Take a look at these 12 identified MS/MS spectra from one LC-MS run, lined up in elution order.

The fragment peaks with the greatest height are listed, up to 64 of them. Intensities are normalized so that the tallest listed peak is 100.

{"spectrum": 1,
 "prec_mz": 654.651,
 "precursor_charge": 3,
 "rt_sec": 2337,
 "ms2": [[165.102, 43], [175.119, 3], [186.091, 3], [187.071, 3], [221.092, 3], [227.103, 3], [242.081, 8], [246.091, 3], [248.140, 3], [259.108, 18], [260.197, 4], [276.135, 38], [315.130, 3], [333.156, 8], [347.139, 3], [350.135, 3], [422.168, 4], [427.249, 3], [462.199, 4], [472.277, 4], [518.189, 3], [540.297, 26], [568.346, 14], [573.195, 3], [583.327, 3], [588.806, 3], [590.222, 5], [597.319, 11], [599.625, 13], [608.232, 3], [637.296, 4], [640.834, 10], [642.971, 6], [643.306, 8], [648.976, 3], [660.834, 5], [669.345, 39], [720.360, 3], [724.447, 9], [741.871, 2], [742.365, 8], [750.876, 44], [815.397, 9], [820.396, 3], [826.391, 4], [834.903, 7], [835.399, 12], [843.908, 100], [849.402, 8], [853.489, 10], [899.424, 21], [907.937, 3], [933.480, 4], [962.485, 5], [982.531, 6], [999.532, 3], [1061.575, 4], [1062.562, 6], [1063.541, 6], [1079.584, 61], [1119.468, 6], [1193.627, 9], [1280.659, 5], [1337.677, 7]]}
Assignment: FQGEYGSNPEERPPNLK, probability 99%
Cleavages seen: 13 of 16
Fragment annotation: int(GE) at 187.071 | int(YG) at 221.092 | int(PE) at 227.103 | a(2) at 248.140 | b(2)-17 at 259.108 | y(2) at 260.197 | b(2) at 276.135 | int(QGE) at 315.130 | b(3) at 333.156 | int(GEY) at 350.135 | int(YGSN) at 422.168 | y(7)^2+ at 427.249 | b(4) at 462.199 | y(9)^2+ at 540.297 | y(5) at 568.346 | y(10)-17^2+ at 588.806 | y(10)^2+ at 597.319 | b(5)-17 at 608.232 | y(11)^2+ at 640.834 | parent-17^3+ at 648.976 | y(12)-17^2+ at 660.834 | y(12)^2+ at 669.345 | y(6) at 724.447 | y(13)-18^2+ at 741.871 | y(13)-17^2+ at 742.365 | y(13)^2+ at 750.876 | y(14)^2+ at 815.397 | y(15)-18^2+ at 834.903 | y(15)-17^2+ at 835.399 | y(15)^2+ at 843.908 | y(7) at 853.489 | y(16)^2+ at 907.937 | y(8) at 982.531 | y(9)-18 at 1061.575 | y(9)-17 at 1062.562 | y(9) at 1079.584 | y(10) at 1193.627 | y(11) at 1280.659 | y(12) at 1337.677

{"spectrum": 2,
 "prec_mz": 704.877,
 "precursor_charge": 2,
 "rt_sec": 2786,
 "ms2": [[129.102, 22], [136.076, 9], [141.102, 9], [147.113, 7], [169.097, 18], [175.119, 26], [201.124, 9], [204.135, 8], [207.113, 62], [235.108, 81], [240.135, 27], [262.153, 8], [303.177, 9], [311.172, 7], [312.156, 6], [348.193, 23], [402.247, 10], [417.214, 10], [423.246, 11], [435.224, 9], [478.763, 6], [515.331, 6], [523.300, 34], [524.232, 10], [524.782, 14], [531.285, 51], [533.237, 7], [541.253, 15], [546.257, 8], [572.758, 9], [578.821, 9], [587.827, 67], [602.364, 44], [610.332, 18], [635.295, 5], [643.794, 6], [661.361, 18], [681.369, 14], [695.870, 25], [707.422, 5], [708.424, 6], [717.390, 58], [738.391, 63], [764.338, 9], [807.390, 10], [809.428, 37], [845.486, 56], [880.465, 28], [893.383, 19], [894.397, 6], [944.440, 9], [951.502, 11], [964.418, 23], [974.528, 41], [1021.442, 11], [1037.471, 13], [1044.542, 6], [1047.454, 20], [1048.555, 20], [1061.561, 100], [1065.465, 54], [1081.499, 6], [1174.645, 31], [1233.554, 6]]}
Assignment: SFLSEKDSLVQR, probability 99%
Cleavages seen: 11 of 11
Fragment annotation: y(1) at 175.119 | int(LS) at 201.124 | a(2) at 207.113 | b(2) at 235.108 | y(2) at 303.177 | b(3) at 348.193 | y(3) at 402.247 | b(4)-18 at 417.214 | y(7)^2+ at 423.246 | b(4) at 435.224 | y(8)-18^2+ at 478.763 | y(4) at 515.331 | y(9)^2+ at 531.285 | b(5)-18 at 546.257 | y(10)-18^2+ at 578.821 | y(10)^2+ at 587.827 | y(5) at 602.364 | y(11)^2+ at 661.361 | parent-18^2+ at 695.870 | y(6) at 717.390 | b(7) at 807.390 | y(7) at 845.486 | y(8) at 974.528 | y(9)-17 at 1044.542 | y(9) at 1061.561 | y(10) at 1174.645
Probably mixed in: RYWEEEATPAAAGASPGPPR [z=3] - y(5) at 523.300 | y(6) at 610.332 | b(4) at 635.295 | y(7) at 681.369 | y(8) at 738.391 | b(5) at 764.338 | y(9) at 809.428 | y(10) at 880.465 | b(6) at 893.383 | y(11) at 951.502 | b(7) at 964.418 | y(12) at 1048.555 | b(8) at 1065.465 | b(10) at 1233.554

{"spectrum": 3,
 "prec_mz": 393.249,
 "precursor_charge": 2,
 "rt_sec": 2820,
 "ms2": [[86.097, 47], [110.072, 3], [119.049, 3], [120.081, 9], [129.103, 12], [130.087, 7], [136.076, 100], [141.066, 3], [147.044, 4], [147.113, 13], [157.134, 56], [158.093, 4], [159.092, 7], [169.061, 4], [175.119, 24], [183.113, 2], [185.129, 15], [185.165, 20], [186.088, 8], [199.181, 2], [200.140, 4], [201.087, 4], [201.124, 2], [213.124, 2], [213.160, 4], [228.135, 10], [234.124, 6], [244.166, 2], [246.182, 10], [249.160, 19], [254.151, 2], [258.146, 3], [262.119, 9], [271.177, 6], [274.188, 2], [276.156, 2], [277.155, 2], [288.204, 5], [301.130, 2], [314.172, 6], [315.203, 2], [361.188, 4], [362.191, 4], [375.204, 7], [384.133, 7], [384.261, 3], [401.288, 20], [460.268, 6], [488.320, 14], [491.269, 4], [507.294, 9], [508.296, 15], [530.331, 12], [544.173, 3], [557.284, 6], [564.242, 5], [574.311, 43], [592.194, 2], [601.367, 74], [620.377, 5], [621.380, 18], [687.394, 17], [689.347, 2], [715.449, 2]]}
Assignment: AIAELIR, probability 98%
Cleavages seen: 5 of 6
Fragment annotation: imm L/I at 86.097 | a(2) at 157.134 | y(1)-17 at 158.093 | y(1) at 175.119 | b(2) at 185.129 | y(2)-17 at 271.177 | y(2) at 288.204 | int(IAE) at 314.172 | y(3)-17 at 384.261 | y(3) at 401.288 | y(4) at 530.331 | y(5) at 601.367

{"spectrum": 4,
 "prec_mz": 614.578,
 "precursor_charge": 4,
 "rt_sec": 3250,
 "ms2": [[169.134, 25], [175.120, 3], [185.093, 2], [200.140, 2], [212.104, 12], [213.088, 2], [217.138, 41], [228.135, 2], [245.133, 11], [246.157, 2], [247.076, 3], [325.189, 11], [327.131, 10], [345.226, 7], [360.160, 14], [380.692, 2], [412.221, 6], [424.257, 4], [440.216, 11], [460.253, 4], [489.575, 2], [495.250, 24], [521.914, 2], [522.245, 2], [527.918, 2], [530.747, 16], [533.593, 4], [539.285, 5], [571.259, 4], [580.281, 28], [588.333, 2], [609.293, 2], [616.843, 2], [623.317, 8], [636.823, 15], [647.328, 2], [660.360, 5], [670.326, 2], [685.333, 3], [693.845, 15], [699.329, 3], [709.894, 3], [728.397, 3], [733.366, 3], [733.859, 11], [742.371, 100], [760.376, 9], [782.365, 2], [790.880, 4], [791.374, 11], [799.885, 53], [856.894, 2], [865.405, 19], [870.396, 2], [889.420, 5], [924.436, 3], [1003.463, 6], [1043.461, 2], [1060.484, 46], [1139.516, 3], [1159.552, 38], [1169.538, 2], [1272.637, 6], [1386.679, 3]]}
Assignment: NHPALNYNIVSGPPTHNIVVNGK, probability 90%
Cleavages seen: 6 of 22 | Source protein: Serine palmitoyltransferase 1 (SPTLC1, O54695) | Position in protein: 76-98
Fragment annotation: y(11)^2+ at 588.333 | y(12)^2+ at 616.843 | b(6) at 647.328 | y(13)^2+ at 660.360 | y(14)^2+ at 709.894 | b(8) at 924.436
Probably mixed in: IMDPNIVGNEHYDVAR [z=3] - y(1) at 175.120 | b(2) at 245.133 | y(2) at 246.157 | y(3) at 345.226 | b(3) at 360.160 | y(4) at 460.253 | b(5) at 571.259 | y(5) at 623.317 | y(6) at 760.376 | y(7) at 889.420 | y(8) at 1003.463 | y(9) at 1060.484 | y(10) at 1159.552 | y(11) at 1272.637 | y(12) at 1386.679

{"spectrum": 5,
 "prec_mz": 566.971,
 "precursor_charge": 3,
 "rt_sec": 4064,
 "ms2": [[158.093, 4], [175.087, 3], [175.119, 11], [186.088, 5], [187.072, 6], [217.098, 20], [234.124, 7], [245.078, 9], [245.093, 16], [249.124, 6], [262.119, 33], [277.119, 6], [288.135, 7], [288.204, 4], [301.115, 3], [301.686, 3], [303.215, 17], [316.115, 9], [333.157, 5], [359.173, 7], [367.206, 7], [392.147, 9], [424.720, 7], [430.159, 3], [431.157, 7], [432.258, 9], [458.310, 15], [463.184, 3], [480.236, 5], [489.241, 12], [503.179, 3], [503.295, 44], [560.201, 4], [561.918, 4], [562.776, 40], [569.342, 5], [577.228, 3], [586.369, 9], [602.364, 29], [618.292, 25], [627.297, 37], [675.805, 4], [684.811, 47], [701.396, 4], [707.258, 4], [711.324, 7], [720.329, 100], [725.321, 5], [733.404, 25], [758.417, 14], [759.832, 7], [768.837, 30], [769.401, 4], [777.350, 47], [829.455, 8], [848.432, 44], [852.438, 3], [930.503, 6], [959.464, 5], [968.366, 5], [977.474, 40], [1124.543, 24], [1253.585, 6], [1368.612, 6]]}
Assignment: NSGLHFLTAGDQGILR, probability 90%
Cleavages seen: 8 of 15
Fragment annotation: y(1)-17 at 158.093 | y(1) at 175.119 | y(2) at 288.204 | y(4) at 458.310 | y(5)-17 at 569.342 | y(5) at 586.369 | y(6) at 701.396 | y(7) at 758.417 | b(7) at 769.401 | y(8) at 829.455 | b(8)-18 at 852.438 | y(9) at 930.503
Probably mixed in: FNADEFEDMVAEKR [z=3] - b(2) at 262.119 | y(2) at 303.215 | b(3) at 333.157 | y(3) at 432.258 | y(4) at 503.295 | b(5) at 577.228 | y(5) at 602.364 | y(6) at 733.404 | y(7) at 848.432 | b(8) at 968.366 | y(8) at 977.474 | y(9) at 1124.543 | y(10) at 1253.585 | y(11) at 1368.612

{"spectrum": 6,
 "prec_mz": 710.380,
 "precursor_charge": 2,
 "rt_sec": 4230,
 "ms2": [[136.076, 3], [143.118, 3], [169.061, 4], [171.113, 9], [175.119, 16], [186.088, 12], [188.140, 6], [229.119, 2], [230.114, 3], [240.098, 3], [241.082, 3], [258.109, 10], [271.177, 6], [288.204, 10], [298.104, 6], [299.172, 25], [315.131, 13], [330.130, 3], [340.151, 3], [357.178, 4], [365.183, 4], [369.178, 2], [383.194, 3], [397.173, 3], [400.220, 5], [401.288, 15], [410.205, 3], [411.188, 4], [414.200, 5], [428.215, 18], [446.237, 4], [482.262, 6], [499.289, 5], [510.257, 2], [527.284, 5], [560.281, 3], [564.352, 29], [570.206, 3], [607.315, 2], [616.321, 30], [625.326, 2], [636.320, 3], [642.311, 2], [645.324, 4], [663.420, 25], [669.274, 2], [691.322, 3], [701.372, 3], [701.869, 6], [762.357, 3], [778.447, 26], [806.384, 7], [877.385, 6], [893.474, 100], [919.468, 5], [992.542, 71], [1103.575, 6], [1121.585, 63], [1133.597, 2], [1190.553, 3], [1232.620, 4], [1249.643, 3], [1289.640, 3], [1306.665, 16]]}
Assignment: LGQEVDDVYLIR, probability 99%
Cleavages seen: 11 of 11
Fragment annotation: imm Y at 136.076 | a(2) at 143.118 | b(2) at 171.113 | y(1) at 175.119 | int(GQ) at 186.088 | int(EV) at 229.119 | int(QE-28) at 230.114 | int(QE-18) at 240.098 | int(QE) at 258.109 | a(3) at 271.177 | y(2) at 288.204 | b(3) at 299.172 | int(GQE) at 315.131 | int(VDD) at 330.130 | int(QEV) at 357.178 | a(4) at 400.220 | y(3) at 401.288 | b(4)-18 at 410.205 | b(4)-17 at 411.188 | int(GQEV) at 414.200 | b(4) at 428.215 | a(5) at 499.289 | b(5)-17 at 510.257 | b(5) at 527.284 | y(4) at 564.352 | y(10)-18^2+ at 616.321 | y(10)^2+ at 625.326 | b(6) at 642.311 | y(11)-17^2+ at 645.324 | y(5) at 663.420 | parent-18^2+ at 701.372 | parent-17^2+ at 701.869 | y(6) at 778.447 | y(7) at 893.474 | y(8) at 992.542 | y(9)-18 at 1103.575 | y(9) at 1121.585 | y(10)-17 at 1232.620 | y(10) at 1249.643 | y(11)-17 at 1289.640 | y(11) at 1306.665
Probably mixed in: ETFGVNNTGYGIDAMNPSSR [z=3] - y(4) at 446.237 | y(5) at 560.281 | y(6) at 691.322 | y(7) at 762.357 | y(8) at 877.385

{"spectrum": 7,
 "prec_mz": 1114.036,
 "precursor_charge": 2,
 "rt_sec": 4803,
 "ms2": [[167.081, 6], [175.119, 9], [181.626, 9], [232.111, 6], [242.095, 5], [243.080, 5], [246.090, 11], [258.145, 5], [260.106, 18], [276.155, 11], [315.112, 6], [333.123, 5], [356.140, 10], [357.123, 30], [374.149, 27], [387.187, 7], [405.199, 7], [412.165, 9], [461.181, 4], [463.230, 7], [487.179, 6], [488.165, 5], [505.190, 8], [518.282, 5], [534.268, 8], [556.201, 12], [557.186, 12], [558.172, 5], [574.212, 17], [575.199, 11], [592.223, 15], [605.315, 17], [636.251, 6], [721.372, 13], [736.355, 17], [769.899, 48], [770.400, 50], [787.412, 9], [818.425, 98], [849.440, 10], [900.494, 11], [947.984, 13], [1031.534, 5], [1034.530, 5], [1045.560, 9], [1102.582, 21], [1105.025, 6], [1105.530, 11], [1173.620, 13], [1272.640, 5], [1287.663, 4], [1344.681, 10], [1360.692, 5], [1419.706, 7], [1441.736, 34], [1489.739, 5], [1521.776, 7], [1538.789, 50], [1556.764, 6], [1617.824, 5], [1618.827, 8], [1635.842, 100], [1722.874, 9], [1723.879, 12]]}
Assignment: QMNMSPPPGNAGPVIMSLEEK, probability 99%
Cleavages seen: 17 of 20
Fragment annotation: a(2) at 232.111 | b(2)-18 at 242.095 | b(2)-17 at 243.080 | int(MN) at 246.090 | y(2)-18 at 258.145 | b(2) at 260.106 | y(2) at 276.155 | int(NMS-18) at 315.112 | int(NMS) at 333.123 | b(3)-18 at 356.140 | b(3)-17 at 357.123 | b(3) at 374.149 | y(3)-18 at 387.187 | y(3) at 405.199 | int(PPPGN) at 463.230 | b(4)-18 at 487.179 | b(4)-17 at 488.165 | b(4) at 505.190 | y(4) at 518.282 | int(PPPGNA) at 534.268 | b(5)-18 at 574.212 | b(5)-17 at 575.199 | b(5) at 592.223 | y(5) at 605.315 | y(14)^2+ at 721.372 | y(6) at 736.355 | y(15)^2+ at 769.899 | y(15)^2+ isotope at 770.400 | y(16)^2+ at 818.425 | y(7) at 849.440 | y(9) at 1045.560 | y(10) at 1102.582 | parent-18^2+ at 1105.025 | parent-18^2+ isotope at 1105.530 | y(11) at 1173.620 | y(12) at 1287.663 | y(13) at 1344.681 | y(14) at 1441.736 | y(15)-17 at 1521.776 | y(15) at 1538.789 | y(16)-18 at 1617.824 | y(16)-17 at 1618.827 | y(16) at 1635.842 | y(17) at 1722.874 | y(17) isotope at 1723.879

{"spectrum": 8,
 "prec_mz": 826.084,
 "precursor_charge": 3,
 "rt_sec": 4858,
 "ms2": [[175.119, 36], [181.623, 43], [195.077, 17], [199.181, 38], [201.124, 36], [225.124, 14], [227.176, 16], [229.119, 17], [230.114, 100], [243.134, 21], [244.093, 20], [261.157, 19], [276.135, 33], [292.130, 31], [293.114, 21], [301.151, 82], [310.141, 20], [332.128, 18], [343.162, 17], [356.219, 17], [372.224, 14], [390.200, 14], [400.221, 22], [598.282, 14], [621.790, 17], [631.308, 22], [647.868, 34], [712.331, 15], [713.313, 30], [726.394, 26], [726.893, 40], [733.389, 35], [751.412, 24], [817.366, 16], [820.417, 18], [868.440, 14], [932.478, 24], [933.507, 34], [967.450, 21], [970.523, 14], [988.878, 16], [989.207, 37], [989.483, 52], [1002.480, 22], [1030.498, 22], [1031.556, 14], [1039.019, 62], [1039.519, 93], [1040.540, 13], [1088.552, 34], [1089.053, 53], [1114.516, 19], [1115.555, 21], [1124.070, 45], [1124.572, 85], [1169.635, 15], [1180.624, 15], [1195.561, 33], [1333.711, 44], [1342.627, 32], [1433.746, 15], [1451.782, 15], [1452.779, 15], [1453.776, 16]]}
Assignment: TQAVVDQSDVYTHVLSPFVENK, probability 99%
Cleavages seen: 11 of 21
Fragment annotation: b(2) at 230.114 | y(2) at 261.157 | b(3) at 301.151 | int(VDQ) at 343.162 | a(4) at 372.224 | y(3) at 390.200 | b(4) at 400.221 | y(6) at 733.389 | y(7) at 820.417 | y(8) at 933.507 | y(17)^2+ at 989.483 | y(18)-17^2+ at 1030.498 | y(18)^2+ at 1039.019 | y(18)^2+ isotope at 1039.519 | y(19)^2+ at 1088.552 | y(19)^2+ isotope at 1089.053 | y(20)-17^2+ at 1115.555 | y(20)^2+ at 1124.070 | y(20)^2+ isotope at 1124.572 | y(10) at 1169.635 | y(12) at 1433.746

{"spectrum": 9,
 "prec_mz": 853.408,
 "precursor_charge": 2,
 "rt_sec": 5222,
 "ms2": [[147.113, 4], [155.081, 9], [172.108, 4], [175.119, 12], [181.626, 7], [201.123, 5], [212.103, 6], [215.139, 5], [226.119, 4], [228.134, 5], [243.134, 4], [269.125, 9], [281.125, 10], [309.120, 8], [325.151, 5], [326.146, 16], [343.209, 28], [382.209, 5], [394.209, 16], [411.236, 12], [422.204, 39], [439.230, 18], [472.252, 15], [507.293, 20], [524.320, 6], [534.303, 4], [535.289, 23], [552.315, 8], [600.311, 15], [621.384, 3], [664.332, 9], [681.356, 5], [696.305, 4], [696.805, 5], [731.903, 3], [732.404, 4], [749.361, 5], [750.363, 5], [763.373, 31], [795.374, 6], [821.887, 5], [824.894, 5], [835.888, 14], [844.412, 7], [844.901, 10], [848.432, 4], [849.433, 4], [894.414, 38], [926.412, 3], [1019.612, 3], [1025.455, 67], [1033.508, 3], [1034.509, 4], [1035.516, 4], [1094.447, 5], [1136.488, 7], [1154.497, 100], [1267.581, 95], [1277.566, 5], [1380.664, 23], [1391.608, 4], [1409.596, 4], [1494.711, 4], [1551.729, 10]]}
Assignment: GPGNLLEMMYQEPAR, probability 99%
Cleavages seen: 13 of 14
Fragment annotation: b(2) at 155.081 | y(1) at 175.119 | b(3) at 212.103 | int(LE-28) at 215.139 | int(NL) at 228.134 | int(LE) at 243.134 | int(PGN) at 269.125 | b(4)-17 at 309.120 | b(4) at 326.146 | y(3) at 343.209 | int(PGNL) at 382.209 | a(5) at 411.236 | b(5)-17 at 422.204 | b(5) at 439.230 | y(4) at 472.252 | a(6) at 524.320 | b(6)-18 at 534.303 | b(6)-17 at 535.289 | b(6) at 552.315 | y(5) at 600.311 | b(7)-17 at 664.332 | b(7) at 681.356 | y(6) at 763.373 | b(8)-17 at 795.374 | y(14)^2+ at 824.894 | y(7) at 894.414 | b(9)-17 at 926.412 | y(8) at 1025.455 | y(9)-18 at 1136.488 | y(9) at 1154.497 | y(10) at 1267.581 | y(11) at 1380.664 | y(12) at 1494.711 | y(13) at 1551.729

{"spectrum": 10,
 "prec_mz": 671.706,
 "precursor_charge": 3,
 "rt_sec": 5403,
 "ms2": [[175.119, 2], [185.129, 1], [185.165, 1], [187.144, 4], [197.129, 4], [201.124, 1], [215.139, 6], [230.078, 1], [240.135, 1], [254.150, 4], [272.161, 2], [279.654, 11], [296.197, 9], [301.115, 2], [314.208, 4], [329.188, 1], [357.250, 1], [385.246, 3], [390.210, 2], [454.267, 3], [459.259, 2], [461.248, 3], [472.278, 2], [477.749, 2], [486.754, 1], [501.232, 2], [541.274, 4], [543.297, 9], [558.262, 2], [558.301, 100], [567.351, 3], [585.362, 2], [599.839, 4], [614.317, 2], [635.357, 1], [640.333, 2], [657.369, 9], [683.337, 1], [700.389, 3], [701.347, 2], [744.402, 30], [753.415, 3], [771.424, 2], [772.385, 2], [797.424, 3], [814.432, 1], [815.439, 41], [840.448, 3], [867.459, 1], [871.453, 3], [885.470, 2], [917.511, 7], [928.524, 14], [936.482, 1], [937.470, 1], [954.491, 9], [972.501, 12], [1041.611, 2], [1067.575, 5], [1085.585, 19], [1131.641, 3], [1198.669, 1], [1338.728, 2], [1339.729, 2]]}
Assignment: ITVASLDASNLLASVPASQR, probability 99%
Cleavages seen: 16 of 19
Fragment annotation: y(1) at 175.119 | int(LA) at 185.129 | a(2) at 187.144 | b(2)-18 at 197.129 | int(TV) at 201.124 | b(2) at 215.139 | int(TVA-18) at 254.150 | int(TVA) at 272.161 | y(5)^2+ at 279.654 | b(3)-18 at 296.197 | b(3) at 314.208 | y(6)^2+ at 329.188 | a(4) at 357.250 | b(4) at 385.246 | y(3) at 390.210 | b(5)-18 at 454.267 | y(4) at 461.248 | b(5) at 472.278 | y(5)-17 at 541.274 | y(5) at 558.301 | b(6)-18 at 567.351 | b(6) at 585.362 | y(6) at 657.369 | b(7) at 700.389 | y(7) at 744.402 | b(8)-18 at 753.415 | b(8) at 771.424 | y(8)-18 at 797.424 | y(8) at 815.439 | b(9)-18 at 840.448 | y(9) at 928.524 | b(10)-18 at 954.491 | b(10) at 972.501 | y(10) at 1041.611 | b(11)-18 at 1067.575 | b(11) at 1085.585 | b(12) at 1198.669 | b(14)-18 at 1338.728 | b(14)-18 isotope at 1339.729

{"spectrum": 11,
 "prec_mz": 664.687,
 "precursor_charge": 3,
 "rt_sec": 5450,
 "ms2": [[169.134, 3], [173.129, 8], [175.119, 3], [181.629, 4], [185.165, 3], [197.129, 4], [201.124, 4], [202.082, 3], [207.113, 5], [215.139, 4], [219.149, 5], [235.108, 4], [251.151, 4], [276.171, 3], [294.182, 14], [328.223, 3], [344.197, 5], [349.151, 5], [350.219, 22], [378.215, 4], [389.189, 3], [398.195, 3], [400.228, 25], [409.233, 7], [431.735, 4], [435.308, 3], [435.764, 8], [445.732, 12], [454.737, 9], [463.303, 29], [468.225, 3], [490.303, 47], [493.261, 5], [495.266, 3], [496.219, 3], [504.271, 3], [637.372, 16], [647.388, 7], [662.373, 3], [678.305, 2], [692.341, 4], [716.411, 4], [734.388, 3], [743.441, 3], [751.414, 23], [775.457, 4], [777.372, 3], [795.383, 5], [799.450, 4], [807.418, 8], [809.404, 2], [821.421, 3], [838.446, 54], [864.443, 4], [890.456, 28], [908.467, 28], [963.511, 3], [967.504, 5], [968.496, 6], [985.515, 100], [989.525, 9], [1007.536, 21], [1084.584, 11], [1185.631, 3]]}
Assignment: LVHLPSC(+57.02)TVFSNFPVFK, probability 99%
Cleavages seen: 13 of 16
Fragment annotation: int(TV-28) at 173.129 | a(2) at 185.165 | y(3)^2+ at 197.129 | int(TV) at 201.124 | int(SN) at 202.082 | int(FS-28) at 207.113 | int(FS) at 235.108 | int(HL) at 251.151 | y(2)-18 at 276.171 | y(2) at 294.182 | int(FPV) at 344.197 | int(FSN) at 349.151 | b(3) at 350.219 | a(4) at 435.308 | b(8)-18^2+ at 445.732 | b(8)^2+ at 454.737 | b(4) at 463.303 | y(4) at 490.303 | y(8)^2+ at 493.261 | b(9)-18^2+ at 495.266 | int(FSNF) at 496.219 | b(9)^2+ at 504.271 | y(5) at 637.372 | b(6) at 647.388 | y(6)-17 at 734.388 | y(6) at 751.414 | b(7) at 807.418 | y(7)-17 at 821.421 | y(7) at 838.446 | y(15)^2+ at 890.456 | b(8) at 908.467 | y(8)-18 at 967.504 | y(8)-17 at 968.496 | y(8) at 985.515 | b(9)-18 at 989.525 | b(9) at 1007.536 | y(9) at 1084.584 | y(10) at 1185.631

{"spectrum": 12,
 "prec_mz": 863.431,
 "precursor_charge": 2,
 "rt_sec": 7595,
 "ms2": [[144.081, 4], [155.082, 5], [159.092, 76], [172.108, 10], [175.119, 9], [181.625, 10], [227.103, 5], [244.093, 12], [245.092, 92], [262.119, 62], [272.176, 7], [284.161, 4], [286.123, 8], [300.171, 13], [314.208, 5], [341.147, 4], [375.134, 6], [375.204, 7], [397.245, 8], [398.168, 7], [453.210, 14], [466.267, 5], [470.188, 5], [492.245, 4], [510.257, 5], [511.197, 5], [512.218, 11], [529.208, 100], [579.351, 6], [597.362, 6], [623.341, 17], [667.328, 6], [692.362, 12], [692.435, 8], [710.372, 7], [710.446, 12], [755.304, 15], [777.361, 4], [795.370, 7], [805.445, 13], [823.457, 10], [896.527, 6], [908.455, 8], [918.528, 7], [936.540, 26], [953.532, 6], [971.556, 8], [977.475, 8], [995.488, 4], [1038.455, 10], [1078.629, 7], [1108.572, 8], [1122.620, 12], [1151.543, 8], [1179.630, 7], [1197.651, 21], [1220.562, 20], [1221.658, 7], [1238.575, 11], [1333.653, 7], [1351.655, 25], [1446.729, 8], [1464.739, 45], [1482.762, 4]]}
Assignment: GADPGMPEPSVLSLLWG, probability 99%
Cleavages seen: 10 of 16 | Source protein: Mitochondrial import receptor subunit TOM7 homolog (Tomm7, A0A8C2QPV1) | Position in protein: 39-55
Fragment annotation: int(PG) at 155.082 | imm W at 159.092 | int(PE) at 227.103 | b(3) at 244.093 | y(2) at 262.119 | int(LW-28) at 272.176 | int(PSV) at 284.161 | int(PGM) at 286.123 | int(LW) at 300.171 | int(LSL) at 314.208 | b(4) at 341.147 | y(3) at 375.204 | int(PSVL) at 397.245 | b(5) at 398.168 | int(PEPSV) at 510.257 | b(6)-18 at 511.197 | int(PGMPE) at 512.218 | b(6) at 529.208 | int(PSVLSL) at 597.362 | int(PEPSVL) at 623.341 | b(8) at 755.304 | y(9) at 971.556 | b(11) at 1038.455 | b(12) at 1151.543 | y(11) at 1197.651 | b(13)-18 at 1220.562 | b(13) at 1238.575 | b(14)-18 at 1333.653 | b(14) at 1351.655 | b(15)-18 at 1446.729 | b(15) at 1464.739 | y(14) at 1482.762

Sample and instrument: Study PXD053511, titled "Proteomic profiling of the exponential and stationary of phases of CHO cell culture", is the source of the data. The analysed material came from Cricetulus griseus. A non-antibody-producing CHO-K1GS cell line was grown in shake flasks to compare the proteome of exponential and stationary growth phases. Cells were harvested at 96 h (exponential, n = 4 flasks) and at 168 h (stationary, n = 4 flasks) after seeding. Experimental condition: strain: CHO-K1GS (non-antibody producing); material: cell pellet; medium: CD FortiCHO with 4 mM L-glutamine; treatment: cycloheximide before harvest; dose: 100 µg/ml for 5 min; time: 96 h (exponential phase). Cleaved with trypsin. Data were collected with HCD fragmentation on Orbitrap Eclipse.